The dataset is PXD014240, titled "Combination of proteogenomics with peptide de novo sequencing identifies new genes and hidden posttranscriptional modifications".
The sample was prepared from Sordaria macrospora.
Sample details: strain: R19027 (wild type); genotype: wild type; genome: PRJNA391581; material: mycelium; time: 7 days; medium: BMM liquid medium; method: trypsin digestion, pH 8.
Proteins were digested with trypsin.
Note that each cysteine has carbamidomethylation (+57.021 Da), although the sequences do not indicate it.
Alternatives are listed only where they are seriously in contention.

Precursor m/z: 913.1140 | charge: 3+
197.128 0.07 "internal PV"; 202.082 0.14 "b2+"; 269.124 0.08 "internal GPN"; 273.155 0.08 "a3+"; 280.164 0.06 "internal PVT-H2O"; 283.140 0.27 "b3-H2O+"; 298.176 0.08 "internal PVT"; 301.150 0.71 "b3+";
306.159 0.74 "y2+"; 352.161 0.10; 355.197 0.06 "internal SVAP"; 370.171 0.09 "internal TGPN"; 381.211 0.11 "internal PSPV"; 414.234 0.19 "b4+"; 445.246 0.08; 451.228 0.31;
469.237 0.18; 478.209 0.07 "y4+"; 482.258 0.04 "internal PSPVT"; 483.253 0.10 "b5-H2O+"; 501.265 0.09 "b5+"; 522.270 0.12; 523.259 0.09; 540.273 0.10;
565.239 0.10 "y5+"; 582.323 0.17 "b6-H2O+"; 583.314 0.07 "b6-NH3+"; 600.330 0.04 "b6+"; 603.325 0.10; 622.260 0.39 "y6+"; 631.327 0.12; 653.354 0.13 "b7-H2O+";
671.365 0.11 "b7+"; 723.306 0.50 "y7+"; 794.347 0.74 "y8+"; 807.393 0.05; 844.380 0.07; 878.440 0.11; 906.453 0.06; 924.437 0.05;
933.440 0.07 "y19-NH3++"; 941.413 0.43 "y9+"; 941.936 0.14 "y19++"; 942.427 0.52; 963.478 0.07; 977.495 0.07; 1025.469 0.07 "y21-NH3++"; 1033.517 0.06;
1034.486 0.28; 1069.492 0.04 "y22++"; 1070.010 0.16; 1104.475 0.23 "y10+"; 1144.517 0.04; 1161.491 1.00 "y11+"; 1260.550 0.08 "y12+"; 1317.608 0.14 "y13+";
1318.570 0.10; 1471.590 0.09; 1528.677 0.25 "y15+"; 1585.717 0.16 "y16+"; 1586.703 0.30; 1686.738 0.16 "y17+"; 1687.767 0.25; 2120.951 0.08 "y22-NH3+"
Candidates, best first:
1. NSVISVAPSPVTGPNGVGYFATGSGDMR, probability 0.99
Intensity explained: 70%
Bond coverage: 21 of 27
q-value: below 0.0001
Protein match: Transcriptional repressor Tup1 N-terminal domain-containing protein (SMACR_07111, A0A8S8ZQ94)
Location: 571-598
Protein's organism: Sordaria macrospora
Measured neutral mass: 2736.320 Da
Order not fixed by the main ion series: N1-S2, P8-S9, P10-V11, P14-N15, G25-D26, M27-R28